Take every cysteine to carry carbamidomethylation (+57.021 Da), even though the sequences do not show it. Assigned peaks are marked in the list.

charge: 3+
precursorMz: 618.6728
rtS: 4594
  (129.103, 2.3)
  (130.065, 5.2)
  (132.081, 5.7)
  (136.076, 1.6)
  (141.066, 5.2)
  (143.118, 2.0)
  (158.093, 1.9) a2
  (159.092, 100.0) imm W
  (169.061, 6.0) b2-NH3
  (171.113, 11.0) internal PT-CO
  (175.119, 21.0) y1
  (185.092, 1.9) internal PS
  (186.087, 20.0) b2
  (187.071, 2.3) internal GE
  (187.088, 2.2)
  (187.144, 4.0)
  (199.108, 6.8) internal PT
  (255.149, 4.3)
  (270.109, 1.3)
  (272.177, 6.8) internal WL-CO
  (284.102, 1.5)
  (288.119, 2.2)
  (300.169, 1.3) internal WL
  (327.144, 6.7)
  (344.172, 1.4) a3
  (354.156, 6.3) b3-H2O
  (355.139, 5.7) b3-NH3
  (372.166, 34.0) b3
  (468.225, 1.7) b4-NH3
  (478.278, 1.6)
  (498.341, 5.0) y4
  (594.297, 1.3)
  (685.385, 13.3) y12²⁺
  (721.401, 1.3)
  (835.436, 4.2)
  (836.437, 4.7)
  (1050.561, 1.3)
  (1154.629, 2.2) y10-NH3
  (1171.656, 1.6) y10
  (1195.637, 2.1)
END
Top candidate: ANWLPTPSGEFRPIIR - good
Mods: none; Intensity explained: 80%; Cleavages seen: 6 of 15; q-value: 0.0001; Measured neutral mass: 1852.997 Da

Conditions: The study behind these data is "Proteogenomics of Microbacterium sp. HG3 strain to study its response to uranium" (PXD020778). The analysed material came from Microbacterium sp. Recorded for this sample: strain: HG3. Cleavage enzyme: trypsin. Measurements were performed with Q Exactive HF as the instrument.